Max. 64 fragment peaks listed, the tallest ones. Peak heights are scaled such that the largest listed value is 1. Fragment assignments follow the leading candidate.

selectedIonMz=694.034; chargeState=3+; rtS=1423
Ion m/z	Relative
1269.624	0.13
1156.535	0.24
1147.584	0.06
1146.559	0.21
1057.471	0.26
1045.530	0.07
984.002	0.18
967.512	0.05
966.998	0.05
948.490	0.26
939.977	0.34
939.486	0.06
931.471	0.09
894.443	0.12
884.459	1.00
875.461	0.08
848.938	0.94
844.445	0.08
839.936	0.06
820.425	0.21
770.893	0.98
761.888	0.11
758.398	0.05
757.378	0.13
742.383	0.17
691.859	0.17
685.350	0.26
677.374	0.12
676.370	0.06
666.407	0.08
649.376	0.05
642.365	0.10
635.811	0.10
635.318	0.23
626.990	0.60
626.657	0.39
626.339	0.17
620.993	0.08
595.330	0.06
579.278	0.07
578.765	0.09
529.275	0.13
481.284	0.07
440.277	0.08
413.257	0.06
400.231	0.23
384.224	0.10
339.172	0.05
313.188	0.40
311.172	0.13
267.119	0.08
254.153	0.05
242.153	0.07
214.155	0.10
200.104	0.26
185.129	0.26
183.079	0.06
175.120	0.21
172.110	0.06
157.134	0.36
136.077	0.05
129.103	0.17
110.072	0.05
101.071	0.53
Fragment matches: y1 +R (175.120), y3 +KH (440.277), y5 +GE (626.339), y8 +M(ox)HM(ox) (1057.471), y9 +V (1156.535), y10 +L (1269.624), y10++ (635.318), y11++ +L (691.859), y12++ +T (742.383), y13++ +G (770.893), y14++ +V (820.425), y15++ +G (848.938), y16++ +A (884.459), y17++ +Q (948.490), y18++ +A (984.002), b2 +LA (185.129), b3 +Q (313.188), b4 +A (384.224), y13-H2O++ (761.888), y15-H2O++ (839.936), y16-H2O++ (875.461), y17-H2O++ (939.486), y17-NH3++ (939.977), a2 (157.134), AQ-CO internal (172.110), AQ internal (200.104), immonium Q (101.071), immonium H (110.072)
Peptide: LAQAGVGTLLVM(ox)HM(ox)GEKHR 98%
PTMs: oxidation on M12 and oxidation on M14
Monoisotopic mass: 2079.0717 Da
Bond coverage: 14 of 18
Source protein: Putative GTP cyclohydrolase 1 type 2, NIF3 family (SAMN02745219_01371, A0A1M6F5F7)
Observed mass: 2079.080 Da

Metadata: Sample source (organism): Desulfofundulus sp. TPOSR. The protease used was trypsin. Run on Orbitrap Exploris 480, fragmented with HCD.